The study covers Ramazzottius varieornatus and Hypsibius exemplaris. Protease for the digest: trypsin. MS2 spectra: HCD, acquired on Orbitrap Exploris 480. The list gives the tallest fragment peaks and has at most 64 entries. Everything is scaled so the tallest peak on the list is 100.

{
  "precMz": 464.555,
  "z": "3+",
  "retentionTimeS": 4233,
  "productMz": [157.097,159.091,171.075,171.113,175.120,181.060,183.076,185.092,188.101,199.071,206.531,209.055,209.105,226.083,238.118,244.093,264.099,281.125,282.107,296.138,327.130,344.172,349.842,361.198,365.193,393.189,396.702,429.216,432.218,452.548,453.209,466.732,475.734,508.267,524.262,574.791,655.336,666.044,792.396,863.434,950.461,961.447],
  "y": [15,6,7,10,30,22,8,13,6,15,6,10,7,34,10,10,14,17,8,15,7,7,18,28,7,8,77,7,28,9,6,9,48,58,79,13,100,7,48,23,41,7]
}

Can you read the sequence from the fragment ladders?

The precursor ion (m/z 464.555, charge 3+) has a neutral mass of 1390.643 Da.

In the y series, reading runs from the C-terminus and begins at water plus a proton (19.018):
y1 175.120: +156.102 = R
y2 361.198: +186.078 = W
y3 508.267: +147.069 = F
y4 655.336: +147.069 = F
y5 792.396: +137.060 = H
y6 863.434: +71.038 = A
y7 950.461: +87.027 = S
Beyond the last y ion, up to the whole peptide (MH+): 441.19 = a gap of unknown composition

From these steps alone: [441.19]SAHFFWR.

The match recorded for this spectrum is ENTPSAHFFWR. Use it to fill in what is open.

The gap of 441.19 is ENTP, calculated 441.186.
Its calculated mass is 1390.642 Da, and the precursor gives 1390.643.

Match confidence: secure
Marked peaks:
175.120,y1
361.198,y2
508.267,y3
655.336,y4
792.396,y5
396.702,y5^2+
863.434,y6
432.218,y6^2+
950.461,y7
475.734,y7^2+
524.262,y8^2+
349.842,y8^3+
574.791,y9^2+
244.093,b2
344.172,y2-NH3
466.732,y7-H2O^2+
226.083,b2-H2O
327.130,b3-H2O
157.097,PS-CO internal
185.092,PS internal
209.105,AH internal
296.138,SAH internal
393.189,PSAH internal
159.091,Imm-W